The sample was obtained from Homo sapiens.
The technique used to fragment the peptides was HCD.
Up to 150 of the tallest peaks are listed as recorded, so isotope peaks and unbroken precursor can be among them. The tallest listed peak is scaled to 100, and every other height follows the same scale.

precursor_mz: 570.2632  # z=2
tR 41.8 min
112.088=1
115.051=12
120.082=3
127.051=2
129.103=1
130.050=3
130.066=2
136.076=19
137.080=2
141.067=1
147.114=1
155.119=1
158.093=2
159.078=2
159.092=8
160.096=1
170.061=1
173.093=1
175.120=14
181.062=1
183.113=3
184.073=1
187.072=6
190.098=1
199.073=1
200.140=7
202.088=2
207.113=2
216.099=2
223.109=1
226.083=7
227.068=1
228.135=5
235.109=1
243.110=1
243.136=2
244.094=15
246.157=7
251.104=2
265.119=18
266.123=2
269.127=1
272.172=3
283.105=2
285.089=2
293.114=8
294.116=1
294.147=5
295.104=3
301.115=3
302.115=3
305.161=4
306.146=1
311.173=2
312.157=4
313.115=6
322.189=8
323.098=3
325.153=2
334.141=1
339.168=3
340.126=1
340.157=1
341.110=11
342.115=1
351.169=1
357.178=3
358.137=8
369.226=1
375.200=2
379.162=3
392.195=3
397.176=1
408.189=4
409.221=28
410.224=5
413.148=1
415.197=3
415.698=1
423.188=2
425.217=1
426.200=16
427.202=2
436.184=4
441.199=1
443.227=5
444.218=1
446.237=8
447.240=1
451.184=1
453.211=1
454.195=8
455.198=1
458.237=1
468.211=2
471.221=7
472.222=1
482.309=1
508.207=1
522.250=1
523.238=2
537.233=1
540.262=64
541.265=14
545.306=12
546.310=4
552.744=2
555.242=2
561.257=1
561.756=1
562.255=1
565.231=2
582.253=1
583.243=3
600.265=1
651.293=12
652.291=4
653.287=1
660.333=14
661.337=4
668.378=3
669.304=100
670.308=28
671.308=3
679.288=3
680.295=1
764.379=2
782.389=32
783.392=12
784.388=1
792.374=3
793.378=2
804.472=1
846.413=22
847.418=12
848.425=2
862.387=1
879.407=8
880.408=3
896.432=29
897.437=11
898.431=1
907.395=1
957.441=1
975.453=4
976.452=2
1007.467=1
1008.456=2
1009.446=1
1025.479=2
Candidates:
* GGENLEMSFR (possible, 50%)
* GGENIEMSFR (possible, 50%)
The I/L forms fit the peaks equally well.
Measured neutral mass: 1138.512 Da
Assigned peaks (first sequence):
y1: 175.120
y2: 322.189
y3: 409.221
y4: 540.262
y5: 669.304
y6: 782.389
y7: 896.432
y8: 1025.479
b2: 115.051
b3: 244.094
b4: 358.137
b5: 471.221
b6: 600.265
y1-17: 158.093
y2-17: 305.161
y3-17: 392.195
y4-18: 522.250
y4-17: 523.238
y5-18: 651.293
y6-18: 764.379
y7-17: 879.407
y8-18: 1007.467
y8-17: 1008.456
b3-18: 226.083
b4-18: 340.126
b4-17: 341.110
b5-18: 453.211
b5-17: 454.195
b6-18: 582.253
b6-17: 583.243
a3: 216.099
a5: 443.227
precursor-18^2+: 561.257
int. GE-28: 159.078
int. GE: 187.072
int. NL-28: 200.140
int. SF-28: 207.113
int. NL: 228.135
int. SF: 235.109
int. LE: 243.136
int. GEN-18: 283.105
int. GEN: 301.115
int. ENL-18: 339.168
int. ENL: 357.178
Imm-R-17: 112.088
Imm-F: 120.082
b4-17 isotope: 342.115
y3 isotope: 410.224
b5-17 isotope: 455.198
b5 isotope: 472.222
y4 isotope: 541.265
precursor-18^2+ isotope: 561.756
precursor-18^2+ 2nd isotope: 562.255
y5-18 isotope: 652.291
y5 isotope: 670.308
y5 2nd isotope: 671.308
y6 isotope: 783.392
y6 2nd isotope: 784.388
y7-17 isotope: 880.408
y7 isotope: 897.437